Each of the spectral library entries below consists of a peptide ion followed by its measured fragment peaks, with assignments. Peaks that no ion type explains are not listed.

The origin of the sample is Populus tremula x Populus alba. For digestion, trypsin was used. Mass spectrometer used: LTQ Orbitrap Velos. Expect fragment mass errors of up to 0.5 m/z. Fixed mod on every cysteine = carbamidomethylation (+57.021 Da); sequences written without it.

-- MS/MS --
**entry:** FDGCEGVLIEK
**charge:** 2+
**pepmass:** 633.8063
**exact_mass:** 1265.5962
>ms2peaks
Mz = 263.11 | i = 18 | label = b2
Mz = 276.17 | i = 30 | label = y2
Mz = 301.16 | i = 14 | label = y5^2
Mz = 371.21 | i = 20 | label = y3-18
Mz = 389.25 | i = 39 | label = y3
Mz = 502.41 | i = 64 | label = y4
Mz = 503.40 | i = 20 | label = y4 13C
Mz = 624.55 | i = 100 | label = prec-18^2
Mz = 658.38 | i = 46 | label = y6
Mz = 659.41 | i = 20 | label = y6 13C
Mz = 747.38 | i = 16 | label = b7-18
Mz = 765.32 | i = 18 | label = b7
Mz = 787.49 | i = 27 | label = y7
Mz = 878.47 | i = 17 | label = b8
Mz = 991.53 | i = 26 | label = b9
Mz = 1004.51 | i = 75 | label = y9
Mz = 1005.65 | i = 29 | label = y9 13C
Mz = 1120.61 | i = 15 | label = b10
How sure: 0.99